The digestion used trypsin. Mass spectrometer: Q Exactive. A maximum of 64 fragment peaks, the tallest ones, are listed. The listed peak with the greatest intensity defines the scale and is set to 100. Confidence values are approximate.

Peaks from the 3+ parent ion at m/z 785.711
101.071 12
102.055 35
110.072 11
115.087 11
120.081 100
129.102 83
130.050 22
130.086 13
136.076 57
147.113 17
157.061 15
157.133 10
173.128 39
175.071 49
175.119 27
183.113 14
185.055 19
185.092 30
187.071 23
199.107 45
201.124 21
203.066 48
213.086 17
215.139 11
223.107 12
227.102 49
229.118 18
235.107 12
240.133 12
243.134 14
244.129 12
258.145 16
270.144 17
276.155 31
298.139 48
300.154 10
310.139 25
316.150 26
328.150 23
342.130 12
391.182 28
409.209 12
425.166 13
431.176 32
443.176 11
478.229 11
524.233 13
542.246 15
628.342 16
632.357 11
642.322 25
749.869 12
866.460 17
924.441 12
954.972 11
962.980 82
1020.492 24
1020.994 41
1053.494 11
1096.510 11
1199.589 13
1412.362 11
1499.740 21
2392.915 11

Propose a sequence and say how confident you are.
DSLDPETVDALGEFSFLKDEK
Confidence: near certain
Close rivals: none in contention

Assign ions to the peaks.
102.06 Imm-E; 120.08 Imm-F; 129.10 y1-H2O; 130.09 y1-NH3; 147.11 y1; 175.07 a2; 185.06 b2-H2O; 203.07 b2; 258.15 y2-H2O; 276.16 y2; 298.14 b3-H2O; 300.15 internal DAL; 310.14 internal PET-H2O; 316.15 b3; 328.15 internal PET; 342.13 internal DPE; 391.18 y3; 431.18 b4; 443.18 internal DPET; 542.25 internal PETVD; 632.36 y5; 749.87 y13++; 866.46 y7; 962.98 y17++; 1020.49 y18++; 1020.99 y18++ M+1; 1199.59 y10

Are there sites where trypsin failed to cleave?
The peptide has 1, after K18.

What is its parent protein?
BMA-CASH-1 (Bma-cash-1, A0A0H5SKR8), residues 274 to 294.